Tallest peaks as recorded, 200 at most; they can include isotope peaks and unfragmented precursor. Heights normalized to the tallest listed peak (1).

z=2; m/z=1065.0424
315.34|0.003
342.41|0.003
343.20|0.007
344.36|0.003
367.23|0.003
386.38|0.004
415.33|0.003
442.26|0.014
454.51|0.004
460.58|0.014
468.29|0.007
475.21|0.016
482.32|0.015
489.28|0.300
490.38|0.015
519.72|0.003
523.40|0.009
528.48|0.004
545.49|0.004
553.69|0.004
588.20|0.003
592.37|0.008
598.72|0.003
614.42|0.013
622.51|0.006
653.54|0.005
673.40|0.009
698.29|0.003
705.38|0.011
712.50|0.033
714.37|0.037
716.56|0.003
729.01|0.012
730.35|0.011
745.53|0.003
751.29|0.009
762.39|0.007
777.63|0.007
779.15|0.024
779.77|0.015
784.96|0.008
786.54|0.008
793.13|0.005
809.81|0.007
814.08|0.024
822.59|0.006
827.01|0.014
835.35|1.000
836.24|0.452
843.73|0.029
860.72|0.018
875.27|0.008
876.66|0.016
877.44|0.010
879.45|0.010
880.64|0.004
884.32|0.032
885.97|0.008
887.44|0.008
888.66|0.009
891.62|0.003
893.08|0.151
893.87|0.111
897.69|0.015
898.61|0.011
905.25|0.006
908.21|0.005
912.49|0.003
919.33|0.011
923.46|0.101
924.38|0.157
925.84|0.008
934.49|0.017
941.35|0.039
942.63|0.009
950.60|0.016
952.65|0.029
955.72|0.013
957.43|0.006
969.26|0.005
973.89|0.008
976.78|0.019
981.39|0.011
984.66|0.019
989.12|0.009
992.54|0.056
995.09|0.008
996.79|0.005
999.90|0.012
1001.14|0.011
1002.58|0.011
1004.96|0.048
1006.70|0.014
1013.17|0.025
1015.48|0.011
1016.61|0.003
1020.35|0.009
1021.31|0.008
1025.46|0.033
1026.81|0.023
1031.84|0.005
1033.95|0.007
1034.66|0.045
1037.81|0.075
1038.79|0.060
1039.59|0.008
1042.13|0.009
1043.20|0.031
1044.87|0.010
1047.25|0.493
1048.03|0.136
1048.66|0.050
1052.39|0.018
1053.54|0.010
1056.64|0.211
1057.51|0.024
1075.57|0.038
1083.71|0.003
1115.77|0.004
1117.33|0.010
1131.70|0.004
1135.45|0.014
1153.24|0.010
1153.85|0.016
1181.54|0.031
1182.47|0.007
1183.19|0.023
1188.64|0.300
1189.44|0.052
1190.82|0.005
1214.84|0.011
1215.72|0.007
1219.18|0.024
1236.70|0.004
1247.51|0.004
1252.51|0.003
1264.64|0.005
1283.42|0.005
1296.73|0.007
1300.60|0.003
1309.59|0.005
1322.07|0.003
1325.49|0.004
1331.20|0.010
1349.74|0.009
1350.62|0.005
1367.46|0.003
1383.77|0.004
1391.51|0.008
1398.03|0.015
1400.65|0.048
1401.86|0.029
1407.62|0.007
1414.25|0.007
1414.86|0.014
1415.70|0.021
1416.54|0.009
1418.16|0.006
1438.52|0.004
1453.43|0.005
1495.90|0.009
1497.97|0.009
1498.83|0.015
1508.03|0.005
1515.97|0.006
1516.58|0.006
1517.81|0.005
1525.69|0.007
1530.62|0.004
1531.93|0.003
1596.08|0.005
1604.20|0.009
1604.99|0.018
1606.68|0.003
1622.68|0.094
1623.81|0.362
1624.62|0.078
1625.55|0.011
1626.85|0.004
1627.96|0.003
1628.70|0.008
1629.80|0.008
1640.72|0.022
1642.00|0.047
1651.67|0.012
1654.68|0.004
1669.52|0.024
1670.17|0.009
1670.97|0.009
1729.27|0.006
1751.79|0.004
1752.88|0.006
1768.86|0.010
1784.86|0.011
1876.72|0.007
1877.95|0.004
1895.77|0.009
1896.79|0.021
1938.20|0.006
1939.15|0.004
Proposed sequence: QTDDIRPDLVTIGTDGAWR
Conf.: 99%
Alternative assignments: -
Modifications: none; Error: +7.2 ppm; Cleavages seen: 7 of 18; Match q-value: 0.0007; Protein: Carboxylesterase type B domain-containing protein (M408DRAFT_14228, A0A0C3BPZ3); Protein positions: 397-415; Organism: Serendipita vermifera; Precursor neutral mass: 2128.070 Da
What each peak is: y4 489.28; y10 1075.57; y11 +L 1188.64; y13 +PD 1400.65; y14++ +R 779.15; y15++ +I 835.35; y16++ +D 893.08; b8 941.35; b15 1640.72; b8-H2O 923.46; b8-NH3 924.38; b15-H2O 1622.68; b15-NH3 1623.81; y4 iso1 490.38; b15-NH3 iso1 1624.62

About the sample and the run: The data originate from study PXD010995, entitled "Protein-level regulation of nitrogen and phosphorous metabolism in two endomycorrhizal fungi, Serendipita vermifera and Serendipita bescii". Source species: Serendipita vermifera MAFF 305830. The enzyme used for digestion was trypsin. Fragments were measured at unit resolution, so match them within 0.5 m/z.